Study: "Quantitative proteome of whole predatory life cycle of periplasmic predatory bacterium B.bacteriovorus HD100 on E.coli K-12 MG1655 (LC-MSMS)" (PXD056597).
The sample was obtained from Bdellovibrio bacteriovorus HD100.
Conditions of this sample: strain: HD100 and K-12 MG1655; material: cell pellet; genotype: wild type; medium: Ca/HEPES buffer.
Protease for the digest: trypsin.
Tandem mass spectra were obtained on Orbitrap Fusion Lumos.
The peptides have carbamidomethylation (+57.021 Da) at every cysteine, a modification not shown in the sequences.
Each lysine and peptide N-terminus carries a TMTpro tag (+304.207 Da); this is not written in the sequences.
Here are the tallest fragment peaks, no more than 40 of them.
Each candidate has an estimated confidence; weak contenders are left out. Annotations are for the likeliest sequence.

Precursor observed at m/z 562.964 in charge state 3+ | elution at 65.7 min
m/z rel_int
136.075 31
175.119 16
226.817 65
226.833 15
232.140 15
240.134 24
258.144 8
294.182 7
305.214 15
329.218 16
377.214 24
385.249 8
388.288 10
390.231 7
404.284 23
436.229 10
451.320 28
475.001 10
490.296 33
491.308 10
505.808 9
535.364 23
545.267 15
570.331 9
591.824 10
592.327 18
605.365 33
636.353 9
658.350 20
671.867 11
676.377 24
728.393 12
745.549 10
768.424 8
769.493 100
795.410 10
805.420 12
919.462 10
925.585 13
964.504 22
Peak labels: 175.119 is y1 +R, 377.214 is y3 +TT, 490.296 is y4 +I, 676.377 is y5 +W, 805.420 is y6 +E, 919.462 is y7 +N, 404.284 is b1 +V, 491.308 is b2 +S, 605.365 is b3 +N, 768.424 is b4 +Y, 136.075 is imm(Y), 305.214 is whole tag
Sequence: VSNYNEWITTR, 0.99
PTMs: only the fixed ones; Chemical formula: C69[13C]7H116N18[15N]2O23; Calculated mass: 1685.8698 Da; Intensity explained: 32%; Bond coverage: 9 of 10; From protein: Uncharacterized protein (Bd0086, Q6MRJ3); Position in protein: 167-177; Organism: Bdellovibrio bacteriovorus; Precursor neutral mass: 1685.870 Da